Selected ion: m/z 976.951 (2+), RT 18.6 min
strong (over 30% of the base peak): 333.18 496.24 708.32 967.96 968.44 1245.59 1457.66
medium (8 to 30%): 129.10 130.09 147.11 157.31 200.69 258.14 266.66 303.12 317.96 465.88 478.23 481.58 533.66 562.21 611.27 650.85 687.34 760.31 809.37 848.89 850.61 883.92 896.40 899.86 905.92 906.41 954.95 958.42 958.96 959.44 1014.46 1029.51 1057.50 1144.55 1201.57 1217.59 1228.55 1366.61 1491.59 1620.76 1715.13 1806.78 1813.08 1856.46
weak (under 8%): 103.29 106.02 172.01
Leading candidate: AANGSSERGGAVSTPDYGEK - 0.99
Mods: none | Formula: C79H125N25O33 | Measured neutral mass: 1951.887 Da | Stretches of unproven order: G4-A11, G18-E19
Peak identities:
mz,ion
129.10,y1-H2O
130.09,y1-NH3
147.11,y1
258.14,y2-H2O
333.18,y3
478.23,y4-H2O
496.24,y4
562.21,int PDYGE
611.27,y5
708.32,y6
809.37,y7
848.89,y17++
896.40,y8
905.92,y18++
958.42,b11
967.96,p-H2O++
968.44,p-NH3++
1029.51,a12
1057.50,b12
1144.55,b13
1217.59,a14
1228.55,b14-NH3
1245.59,b14
1457.66,b16
1620.76,b17
1806.78,b19

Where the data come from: Experimental condition: run type: standard. Which fragmentation method? HCD. Origin: chemical peptide synthesis.